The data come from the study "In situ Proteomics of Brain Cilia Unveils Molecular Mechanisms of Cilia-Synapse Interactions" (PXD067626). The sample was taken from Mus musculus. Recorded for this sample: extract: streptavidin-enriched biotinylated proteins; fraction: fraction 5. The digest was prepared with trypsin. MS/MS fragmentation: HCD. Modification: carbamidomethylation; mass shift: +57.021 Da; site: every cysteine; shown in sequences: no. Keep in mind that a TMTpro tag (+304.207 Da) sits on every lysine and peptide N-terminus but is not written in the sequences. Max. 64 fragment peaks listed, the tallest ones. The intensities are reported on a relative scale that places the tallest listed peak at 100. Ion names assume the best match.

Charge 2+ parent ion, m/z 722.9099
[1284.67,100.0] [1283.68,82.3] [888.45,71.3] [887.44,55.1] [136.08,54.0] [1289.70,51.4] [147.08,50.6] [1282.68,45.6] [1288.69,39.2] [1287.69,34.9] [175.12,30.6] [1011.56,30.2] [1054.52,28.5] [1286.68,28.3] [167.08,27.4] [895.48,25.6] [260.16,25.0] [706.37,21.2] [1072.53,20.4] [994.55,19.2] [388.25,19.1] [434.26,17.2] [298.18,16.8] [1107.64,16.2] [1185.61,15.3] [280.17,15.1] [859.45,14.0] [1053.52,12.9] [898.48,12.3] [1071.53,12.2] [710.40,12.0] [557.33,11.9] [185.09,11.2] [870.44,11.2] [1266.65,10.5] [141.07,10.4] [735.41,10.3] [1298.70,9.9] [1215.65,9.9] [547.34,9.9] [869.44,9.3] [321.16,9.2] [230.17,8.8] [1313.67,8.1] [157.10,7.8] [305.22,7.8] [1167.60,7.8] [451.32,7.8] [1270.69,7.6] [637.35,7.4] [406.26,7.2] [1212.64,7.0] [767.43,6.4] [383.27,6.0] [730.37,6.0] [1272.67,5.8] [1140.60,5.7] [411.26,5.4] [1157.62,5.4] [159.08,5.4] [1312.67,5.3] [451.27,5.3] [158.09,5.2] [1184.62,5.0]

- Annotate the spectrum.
  175.12 = y1 +R, 451.27 = y3 +LY, 735.41 = y6 +GQV, 898.48 = y7 +Y, 1011.56 = y8 +L, 434.26 = b1 +E, 547.34 = b2 +L, 710.40 = b3 +Y, 767.43 = b4 +G, 895.48 = b5 +Q, 994.55 = b6 +V, 1107.64 = b7 +L, 1270.69 = b8 +Y, 158.09 = y1-NH3, 321.16 = y2-NH3, 406.26 = a1, 136.08 = Y immonium, 305.22 = intact tag

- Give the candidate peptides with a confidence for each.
  ELYGQVLYR
Est. probability: 99%

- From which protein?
  Signal recognition particle subunit SRP72 (Srp72, F8VQC1), residues 113 to 121.